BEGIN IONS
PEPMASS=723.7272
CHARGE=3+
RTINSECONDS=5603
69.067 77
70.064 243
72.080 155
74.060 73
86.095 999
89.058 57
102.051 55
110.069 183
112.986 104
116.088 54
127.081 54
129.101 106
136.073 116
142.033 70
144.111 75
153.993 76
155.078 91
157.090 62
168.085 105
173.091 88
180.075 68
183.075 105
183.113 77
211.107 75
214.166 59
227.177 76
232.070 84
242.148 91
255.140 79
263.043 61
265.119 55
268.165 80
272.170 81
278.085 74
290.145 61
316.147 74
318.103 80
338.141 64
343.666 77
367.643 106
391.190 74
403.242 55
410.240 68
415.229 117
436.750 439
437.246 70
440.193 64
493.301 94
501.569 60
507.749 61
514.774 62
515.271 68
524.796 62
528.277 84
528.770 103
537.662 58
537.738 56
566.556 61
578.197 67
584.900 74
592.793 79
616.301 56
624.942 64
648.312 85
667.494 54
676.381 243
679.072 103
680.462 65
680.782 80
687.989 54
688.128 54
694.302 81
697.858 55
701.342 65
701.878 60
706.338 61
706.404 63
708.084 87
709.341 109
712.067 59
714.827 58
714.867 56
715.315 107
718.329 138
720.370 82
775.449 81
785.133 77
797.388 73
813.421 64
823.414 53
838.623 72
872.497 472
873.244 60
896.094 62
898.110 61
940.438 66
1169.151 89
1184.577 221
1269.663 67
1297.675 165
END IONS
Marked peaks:
y2: 272.170
y6: 676.381
y7: 775.449
y8: 872.497
y8^2: 436.750
y9^2: 493.301
b7: 813.421
b9^2: 528.277
b10: 1184.577
b10^2: 592.793
b11: 1297.675
b12^2: 697.858
a11: 1269.663
PVA internal: 268.165
imm. P: 70.064
imm. V: 72.080
imm. L/I: 86.095
imm. Y: 136.073
Match: ALDRLEDLEEIPVAYGLPR (90%)
PTMs: none | Calculated mass: 2168.1477 Da | Bond coverage: 7 of 18 | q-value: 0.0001 | Protein match: Uncharacterized protein (HFX_2086, I3R6B7) | Order not shown by the fragments: A1-D7, L8-E9, A14-L17, P18-R19

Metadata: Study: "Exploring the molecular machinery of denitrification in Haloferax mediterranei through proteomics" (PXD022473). The sample originates from Haloferax mediterranei ATCC 33500. Recorded for this sample: strain: R-4 (ATCC 33500); material: membrane fraction (detergent micelles); genotype: wild type; treatment: anaerobic with 50 mM nitrate (denitrifying); time: 6 days anaerobic incubation; medium: 20% salt water with 0.5% yeast extract; extract: Triton X-100 solubilised membrane proteins; method: reversed-phase peptide LC, positive ESI QTOF, Auto MS/MS. enzyme=trypsin. Ion dissociation was performed by CID.